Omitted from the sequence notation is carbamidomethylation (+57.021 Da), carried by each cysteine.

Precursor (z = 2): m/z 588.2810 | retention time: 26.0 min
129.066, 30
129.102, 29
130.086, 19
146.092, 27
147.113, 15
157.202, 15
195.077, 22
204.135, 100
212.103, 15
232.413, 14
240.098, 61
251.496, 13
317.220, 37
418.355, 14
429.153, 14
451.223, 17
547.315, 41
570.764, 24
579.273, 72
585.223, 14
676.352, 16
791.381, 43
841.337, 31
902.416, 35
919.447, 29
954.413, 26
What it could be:
* QQQDETELGK (prob. 0.99)
Calculated mass: 1174.5466 Da
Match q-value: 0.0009
Source protein: GTP:AMP phosphotransferase, mitochondrial (BV898_13950, A0A1W0W9A1)
Residues: 44-53
Taxon: Hypsibius exemplaris
Measured neutral mass: 1174.547 Da
Fragment ions: y1-H2O at 129.102, y1-NH3 at 130.086, y1 at 147.113, y2 at 204.135, b2-NH3 at 240.098, y3 at 317.220, y8-H2O(2+) at 451.223, y5 at 547.315, precursor-H2O(2+) at 579.273, y6 at 676.352, y7 at 791.381, b7-H2O at 841.337, y8-NH3 at 902.416, y8 at 919.447, b8-H2O at 954.413

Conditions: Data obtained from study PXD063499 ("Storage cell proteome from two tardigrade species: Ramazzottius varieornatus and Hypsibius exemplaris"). The study's record names Ramazzottius varieornatus and Hypsibius exemplaris. Experimental condition: material: storage cells; treatment: starved 48 h. Cleaved with trypsin. Measured on Orbitrap Exploris 480 (HCD).